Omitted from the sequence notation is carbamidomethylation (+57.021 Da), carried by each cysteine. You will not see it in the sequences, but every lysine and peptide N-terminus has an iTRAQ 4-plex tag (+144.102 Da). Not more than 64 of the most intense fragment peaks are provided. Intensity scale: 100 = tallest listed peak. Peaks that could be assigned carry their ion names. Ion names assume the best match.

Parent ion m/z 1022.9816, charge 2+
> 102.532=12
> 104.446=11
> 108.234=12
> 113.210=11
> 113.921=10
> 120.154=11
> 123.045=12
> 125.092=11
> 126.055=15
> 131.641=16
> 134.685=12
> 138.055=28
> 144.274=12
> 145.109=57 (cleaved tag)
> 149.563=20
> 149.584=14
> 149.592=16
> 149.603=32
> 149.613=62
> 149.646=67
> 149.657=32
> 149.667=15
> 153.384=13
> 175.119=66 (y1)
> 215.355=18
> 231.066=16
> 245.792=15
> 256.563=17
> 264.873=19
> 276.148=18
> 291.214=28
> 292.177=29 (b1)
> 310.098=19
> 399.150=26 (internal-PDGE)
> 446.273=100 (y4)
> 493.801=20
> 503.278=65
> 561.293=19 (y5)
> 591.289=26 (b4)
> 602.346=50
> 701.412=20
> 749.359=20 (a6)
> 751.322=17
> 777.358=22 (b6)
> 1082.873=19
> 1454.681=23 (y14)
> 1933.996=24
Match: FSPDGELYASGSEDGTLR
Estimated probability: 90%
Modifications: only the fixed ones
Formula: C85[13C]3H133N22[15N]O33
Monoisotopic mass: 2043.9507 Da
Error: -1.0 ppm
Bonds covered: 6 of 17
Measured neutral mass: 2043.949 Da

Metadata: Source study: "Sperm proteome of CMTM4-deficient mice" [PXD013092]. This sample is of Mus musculus origin. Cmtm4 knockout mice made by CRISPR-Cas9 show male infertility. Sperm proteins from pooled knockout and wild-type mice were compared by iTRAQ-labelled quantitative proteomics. Recorded for this sample: material: sperm; itraq mix: Cmtm4 knockout and wild type. Digestion enzyme: trypsin. Measured on Q Exactive.